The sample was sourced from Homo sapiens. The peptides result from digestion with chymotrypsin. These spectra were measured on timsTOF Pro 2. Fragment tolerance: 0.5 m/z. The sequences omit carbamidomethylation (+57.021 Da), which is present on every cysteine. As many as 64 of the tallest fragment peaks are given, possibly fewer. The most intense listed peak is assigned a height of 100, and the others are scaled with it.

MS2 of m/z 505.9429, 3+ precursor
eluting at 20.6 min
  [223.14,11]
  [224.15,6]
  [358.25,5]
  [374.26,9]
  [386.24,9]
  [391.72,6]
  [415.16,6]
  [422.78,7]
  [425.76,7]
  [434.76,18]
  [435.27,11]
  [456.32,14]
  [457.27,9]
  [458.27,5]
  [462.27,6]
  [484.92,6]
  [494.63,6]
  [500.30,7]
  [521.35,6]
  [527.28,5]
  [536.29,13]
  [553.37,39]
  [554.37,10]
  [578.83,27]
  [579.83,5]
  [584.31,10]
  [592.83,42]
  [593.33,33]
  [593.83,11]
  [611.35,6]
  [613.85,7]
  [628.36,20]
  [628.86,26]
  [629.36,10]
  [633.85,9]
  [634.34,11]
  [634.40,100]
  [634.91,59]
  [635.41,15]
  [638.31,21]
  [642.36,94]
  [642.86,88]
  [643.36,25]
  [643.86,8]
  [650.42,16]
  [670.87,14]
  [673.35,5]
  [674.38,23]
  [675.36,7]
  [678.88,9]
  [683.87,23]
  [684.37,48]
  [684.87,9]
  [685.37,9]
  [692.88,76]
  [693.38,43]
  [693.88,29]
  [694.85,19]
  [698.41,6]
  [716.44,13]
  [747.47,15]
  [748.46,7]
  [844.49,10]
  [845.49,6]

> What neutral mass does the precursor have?
Neutral mass: 1514.807 Da; formula: (m/z − 1.00728) × 3.

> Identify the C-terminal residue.
It is leucine or isoleucine (L/I).

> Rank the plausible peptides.
KNVDTNQDRLVTL
Confidence: 99%
Other possibilities: none close

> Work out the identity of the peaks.
716.44 -> y6, 844.49 -> y7 +Q, 422.78 -> y7 2+, 536.29 -> b9 2+, 592.83 -> b10 2+ +L, 642.36 -> b11 2+ +V, 692.88 -> b12 2+ +T, 698.41 -> y6-H2O, 391.72 -> b7-H2O 2+, 527.28 -> b9-H2O 2+, 683.87 -> b12-H2O 2+, 845.49 -> y7 M+1